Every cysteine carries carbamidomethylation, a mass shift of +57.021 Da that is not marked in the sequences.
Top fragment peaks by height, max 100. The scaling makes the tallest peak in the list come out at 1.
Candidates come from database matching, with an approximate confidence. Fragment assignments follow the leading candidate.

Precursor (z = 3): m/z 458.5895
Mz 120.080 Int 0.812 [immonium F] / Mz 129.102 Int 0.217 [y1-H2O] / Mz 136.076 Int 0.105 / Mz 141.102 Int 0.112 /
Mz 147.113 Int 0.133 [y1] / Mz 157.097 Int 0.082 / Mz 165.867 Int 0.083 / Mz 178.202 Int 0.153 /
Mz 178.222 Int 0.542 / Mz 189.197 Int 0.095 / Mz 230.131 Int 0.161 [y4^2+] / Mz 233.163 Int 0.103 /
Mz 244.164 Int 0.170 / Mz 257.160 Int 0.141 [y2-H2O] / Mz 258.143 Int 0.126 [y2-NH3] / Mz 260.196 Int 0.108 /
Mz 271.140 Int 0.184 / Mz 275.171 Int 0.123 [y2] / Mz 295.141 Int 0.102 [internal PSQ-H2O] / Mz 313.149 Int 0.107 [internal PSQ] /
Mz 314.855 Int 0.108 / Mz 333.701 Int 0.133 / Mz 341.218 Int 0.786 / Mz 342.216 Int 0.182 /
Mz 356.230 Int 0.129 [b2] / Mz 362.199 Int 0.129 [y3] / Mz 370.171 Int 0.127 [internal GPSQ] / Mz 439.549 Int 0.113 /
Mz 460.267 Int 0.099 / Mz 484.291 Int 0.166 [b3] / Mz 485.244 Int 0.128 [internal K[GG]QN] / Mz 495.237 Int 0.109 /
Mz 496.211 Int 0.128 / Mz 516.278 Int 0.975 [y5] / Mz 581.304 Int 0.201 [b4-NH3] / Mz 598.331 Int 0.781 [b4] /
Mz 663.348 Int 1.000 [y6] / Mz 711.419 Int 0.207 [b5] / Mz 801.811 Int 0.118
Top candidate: IK[GG]QNIFGPSQK
Estimated probability: 0.99
Other contenders: none
Molecular formula: C61H100N18O18
Theoretical neutral mass: 1372.7463 Da
Precursor mass error: +0.3 ppm
Explained intensity: 62%
Cleavages seen: 9 of 10
Precursor neutral mass: 1372.747 Da

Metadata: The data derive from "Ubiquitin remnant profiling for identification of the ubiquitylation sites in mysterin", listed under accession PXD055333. Material from Homo sapiens was analysed. Sample details: strain: HEK293T; material: cells; genotype: mysterin RING finger and RZ finger mutant (H4014N/H4509A) overexpression; extract: K-ε-GG ubiquitin remnant peptide enrichment. Enzyme used for proteolysis: trypsin. Setup: Orbitrap Fusion Lumos, HCD.